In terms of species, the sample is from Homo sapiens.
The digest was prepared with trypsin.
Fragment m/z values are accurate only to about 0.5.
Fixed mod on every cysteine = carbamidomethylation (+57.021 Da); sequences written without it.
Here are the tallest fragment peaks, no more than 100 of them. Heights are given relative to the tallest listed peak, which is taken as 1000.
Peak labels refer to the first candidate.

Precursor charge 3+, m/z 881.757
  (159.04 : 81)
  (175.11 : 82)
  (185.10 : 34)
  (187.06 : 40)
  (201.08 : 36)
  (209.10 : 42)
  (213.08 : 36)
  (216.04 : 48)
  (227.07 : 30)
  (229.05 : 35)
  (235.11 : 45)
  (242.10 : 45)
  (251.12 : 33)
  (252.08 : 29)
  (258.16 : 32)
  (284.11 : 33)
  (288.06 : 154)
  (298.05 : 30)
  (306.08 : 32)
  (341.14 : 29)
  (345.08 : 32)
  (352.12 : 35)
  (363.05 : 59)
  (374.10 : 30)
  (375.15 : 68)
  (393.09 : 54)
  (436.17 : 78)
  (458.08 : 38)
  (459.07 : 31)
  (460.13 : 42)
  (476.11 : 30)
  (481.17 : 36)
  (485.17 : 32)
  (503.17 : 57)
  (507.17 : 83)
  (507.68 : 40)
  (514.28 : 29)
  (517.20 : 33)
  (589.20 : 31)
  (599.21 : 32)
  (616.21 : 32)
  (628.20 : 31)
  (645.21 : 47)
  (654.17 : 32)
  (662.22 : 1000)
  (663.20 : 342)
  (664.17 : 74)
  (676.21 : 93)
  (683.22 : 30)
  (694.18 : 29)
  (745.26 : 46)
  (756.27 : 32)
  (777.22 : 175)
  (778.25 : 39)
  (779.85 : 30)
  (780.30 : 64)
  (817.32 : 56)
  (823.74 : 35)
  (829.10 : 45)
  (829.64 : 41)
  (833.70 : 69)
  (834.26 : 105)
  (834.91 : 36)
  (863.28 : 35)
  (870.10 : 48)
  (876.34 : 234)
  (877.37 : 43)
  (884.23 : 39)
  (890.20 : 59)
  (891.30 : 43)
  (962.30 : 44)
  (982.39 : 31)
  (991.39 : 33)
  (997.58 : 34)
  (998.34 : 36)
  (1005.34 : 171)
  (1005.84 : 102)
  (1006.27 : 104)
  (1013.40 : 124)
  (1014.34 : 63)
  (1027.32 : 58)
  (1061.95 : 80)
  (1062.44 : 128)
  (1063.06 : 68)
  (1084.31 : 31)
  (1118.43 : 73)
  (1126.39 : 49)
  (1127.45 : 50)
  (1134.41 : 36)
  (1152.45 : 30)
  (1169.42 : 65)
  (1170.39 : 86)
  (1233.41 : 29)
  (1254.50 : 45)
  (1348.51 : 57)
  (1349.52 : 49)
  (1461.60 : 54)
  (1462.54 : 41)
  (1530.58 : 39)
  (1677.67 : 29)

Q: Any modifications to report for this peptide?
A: Yes, methylation on E8.

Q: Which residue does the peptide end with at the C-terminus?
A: Arginine, symbol R.

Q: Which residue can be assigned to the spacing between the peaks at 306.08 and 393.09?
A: It works out to 87.01, which fits serine (S) (residue mass 87.03).

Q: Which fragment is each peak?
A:
- y1 +R, 175.11
- y3 +NF, 436.17
- y5 +PE, 662.22
- y6 +D, 777.22
- y7 +V, 876.34
- y8 +H, 1013.40
- y8++, 507.17
- y10 +KL, 1254.50
- y13++ +HCD, 834.26
- y16++ +SE[Methyl]L, 1005.34
- y17++ +L, 1062.44
- b2 +GT, 159.04
- b3 +F, 306.08
- b4 +S, 393.09
- b17++, 991.39
- y5-NH3, 645.21
- y11-H2O++, 676.21
- b3-H2O, 288.06
- b4-H2O, 375.15
- b5-H2O, 503.17
- b6-H2O, 616.21
- y5 M+1, 663.20
- y6 M+1, 778.25
- y7 M+1, 877.37
- y8 M+1, 1014.34

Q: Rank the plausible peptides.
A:
1. GTFSQLSE[Methyl]LHCDKLHVDPENFR [0.85]
2. something else [0.15]

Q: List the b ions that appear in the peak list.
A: b2, b3, b4 and b17.

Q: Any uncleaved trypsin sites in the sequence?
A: Yes; the enzyme missed 1, after K13.

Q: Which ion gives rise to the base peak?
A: The annotation at m/z 662.22 is y5, which stands for the last 5 residues (PENFR), charge 1+.